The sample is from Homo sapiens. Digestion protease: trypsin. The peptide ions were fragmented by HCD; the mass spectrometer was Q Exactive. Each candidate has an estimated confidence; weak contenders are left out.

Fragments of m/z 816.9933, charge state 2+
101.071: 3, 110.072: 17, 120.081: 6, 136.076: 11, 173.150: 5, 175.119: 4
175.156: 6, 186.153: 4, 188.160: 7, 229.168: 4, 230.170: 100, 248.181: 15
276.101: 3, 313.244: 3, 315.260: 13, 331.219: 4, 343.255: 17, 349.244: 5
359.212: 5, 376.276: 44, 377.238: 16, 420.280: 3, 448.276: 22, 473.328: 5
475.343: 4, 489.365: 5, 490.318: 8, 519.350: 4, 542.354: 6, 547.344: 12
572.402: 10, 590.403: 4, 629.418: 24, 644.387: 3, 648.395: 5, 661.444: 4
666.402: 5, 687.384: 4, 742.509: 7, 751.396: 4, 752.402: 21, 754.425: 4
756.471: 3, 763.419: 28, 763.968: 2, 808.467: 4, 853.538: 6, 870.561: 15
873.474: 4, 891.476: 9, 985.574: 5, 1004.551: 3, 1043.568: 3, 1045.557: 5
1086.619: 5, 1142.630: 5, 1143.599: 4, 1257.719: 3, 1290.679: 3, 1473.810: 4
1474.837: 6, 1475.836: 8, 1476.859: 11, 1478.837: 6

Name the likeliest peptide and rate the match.
(+229.16)-FAVTN(+0.98)QIGPVK(+229.16) (99%)

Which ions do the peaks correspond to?
mz,ion
101.071,imm Q
120.081,imm F
230.170,cleaved tag
349.244,a1
376.276,y1
377.238,b1
420.280,a2
448.276,b2
475.343,y2
519.350,a3
547.344,b3
572.402,y3
629.418,y4
648.395,b4
742.509,y5
763.419,b5
808.467,p-NH3++
853.538,y6-NH3
870.561,y6
873.474,b6-H2O
891.476,b6
985.574,y7
1004.551,b7
1043.568,b8-H2O
1257.719,b10